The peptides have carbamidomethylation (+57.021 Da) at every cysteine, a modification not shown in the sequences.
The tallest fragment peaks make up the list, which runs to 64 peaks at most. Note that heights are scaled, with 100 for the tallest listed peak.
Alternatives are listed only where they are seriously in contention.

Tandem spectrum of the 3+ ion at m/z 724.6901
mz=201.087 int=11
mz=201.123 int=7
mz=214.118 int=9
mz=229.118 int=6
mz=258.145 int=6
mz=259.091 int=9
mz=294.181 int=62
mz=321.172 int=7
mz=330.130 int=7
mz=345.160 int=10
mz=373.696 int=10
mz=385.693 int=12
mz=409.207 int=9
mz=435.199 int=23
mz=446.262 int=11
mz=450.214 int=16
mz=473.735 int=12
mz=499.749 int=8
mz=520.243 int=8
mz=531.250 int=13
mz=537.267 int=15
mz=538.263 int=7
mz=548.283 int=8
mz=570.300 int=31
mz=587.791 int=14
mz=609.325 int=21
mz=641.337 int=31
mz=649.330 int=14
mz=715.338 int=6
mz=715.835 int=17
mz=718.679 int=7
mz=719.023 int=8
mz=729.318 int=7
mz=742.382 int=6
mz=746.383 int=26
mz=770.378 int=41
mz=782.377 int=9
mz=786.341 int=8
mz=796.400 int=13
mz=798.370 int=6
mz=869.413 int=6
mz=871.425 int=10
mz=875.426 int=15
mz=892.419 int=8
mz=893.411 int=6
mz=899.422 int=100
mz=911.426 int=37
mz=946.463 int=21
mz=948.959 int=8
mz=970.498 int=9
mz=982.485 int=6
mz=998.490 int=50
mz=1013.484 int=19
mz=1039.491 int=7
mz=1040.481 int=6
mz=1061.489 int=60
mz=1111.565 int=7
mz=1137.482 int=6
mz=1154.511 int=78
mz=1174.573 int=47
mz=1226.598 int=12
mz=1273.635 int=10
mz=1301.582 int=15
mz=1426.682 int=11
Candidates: no confident match
Measured neutral mass: 2171.048 Da

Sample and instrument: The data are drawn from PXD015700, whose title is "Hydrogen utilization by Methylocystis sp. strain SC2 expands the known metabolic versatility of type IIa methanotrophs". The sample was obtained from Methylocystis hydrogenophila. Enzyme: trypsin. Instrument used: Q Exactive.